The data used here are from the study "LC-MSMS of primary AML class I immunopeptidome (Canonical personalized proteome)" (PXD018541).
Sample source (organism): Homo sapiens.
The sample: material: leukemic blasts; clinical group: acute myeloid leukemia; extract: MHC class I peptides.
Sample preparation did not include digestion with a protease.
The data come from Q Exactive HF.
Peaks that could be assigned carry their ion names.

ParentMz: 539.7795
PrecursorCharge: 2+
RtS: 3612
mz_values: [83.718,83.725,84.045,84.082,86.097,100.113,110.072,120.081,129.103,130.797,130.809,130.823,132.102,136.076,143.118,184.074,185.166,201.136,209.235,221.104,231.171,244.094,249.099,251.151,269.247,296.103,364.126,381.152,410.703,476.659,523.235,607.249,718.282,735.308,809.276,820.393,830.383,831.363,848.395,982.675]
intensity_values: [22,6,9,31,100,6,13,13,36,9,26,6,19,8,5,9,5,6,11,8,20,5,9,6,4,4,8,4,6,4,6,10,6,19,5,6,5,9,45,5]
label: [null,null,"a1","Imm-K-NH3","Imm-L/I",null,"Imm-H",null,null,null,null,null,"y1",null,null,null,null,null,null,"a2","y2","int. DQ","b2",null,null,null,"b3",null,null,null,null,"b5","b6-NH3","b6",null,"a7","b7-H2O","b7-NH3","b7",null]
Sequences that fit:
- (-17.03)-QHDKDQLVL, 0.99
Theoretical neutral mass: 1077.5455 Da; Backbone bonds with an ion: 6 of 8; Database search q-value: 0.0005; Organism: Homo sapiens; Measured neutral mass: 1077.544 Da; Residues the ladder does not order: Q1-H2, K4-D5